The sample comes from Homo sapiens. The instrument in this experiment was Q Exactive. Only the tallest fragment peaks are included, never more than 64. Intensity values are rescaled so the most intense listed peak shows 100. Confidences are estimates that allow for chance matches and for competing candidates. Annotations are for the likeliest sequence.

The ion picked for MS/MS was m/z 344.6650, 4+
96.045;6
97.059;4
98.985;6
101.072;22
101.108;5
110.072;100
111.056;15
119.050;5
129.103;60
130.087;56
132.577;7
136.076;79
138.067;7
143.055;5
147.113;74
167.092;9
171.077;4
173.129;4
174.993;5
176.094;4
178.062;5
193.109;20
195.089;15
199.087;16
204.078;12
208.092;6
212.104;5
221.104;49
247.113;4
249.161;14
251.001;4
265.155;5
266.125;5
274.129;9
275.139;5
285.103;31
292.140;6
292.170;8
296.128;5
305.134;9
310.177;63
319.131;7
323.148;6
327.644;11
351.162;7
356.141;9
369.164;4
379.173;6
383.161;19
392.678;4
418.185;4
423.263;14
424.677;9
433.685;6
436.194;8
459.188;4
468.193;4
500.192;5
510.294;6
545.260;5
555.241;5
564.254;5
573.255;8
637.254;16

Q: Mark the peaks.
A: 147.11 y1, 310.18 y2, 423.26 y3, 510.29 y4, 285.10 b2, 143.06 b2^2, 356.14 b3, 500.19 b5, 637.25 b6, 319.13 b6^2, 383.16 b7^2, 433.69 b8^2, 129.10 y1-18, 130.09 y1-17, 292.17 y2-18, 221.10 b2-64, 292.14 b3-64, 379.17 b4-64, 436.19 b5-64, 573.26 b6-64, 424.68 b8-18^2, 468.19 b9-18^2, 167.09 internal-GH-28, 195.09 internal-GH, 266.13 internal-HQ, 323.15 internal-GHQ, 101.07 Q immonium, 101.11 K immonium, 110.07 H immonium, 136.08 Y immonium

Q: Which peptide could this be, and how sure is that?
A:
- HM(+15.99)ASGHQTSLYK [near certain]

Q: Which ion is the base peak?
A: Identity of m/z 110.072: H immonium - the immonium ion of histidine.

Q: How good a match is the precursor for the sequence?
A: The expected m/z is 344.6660, making the error -3.0 ppm.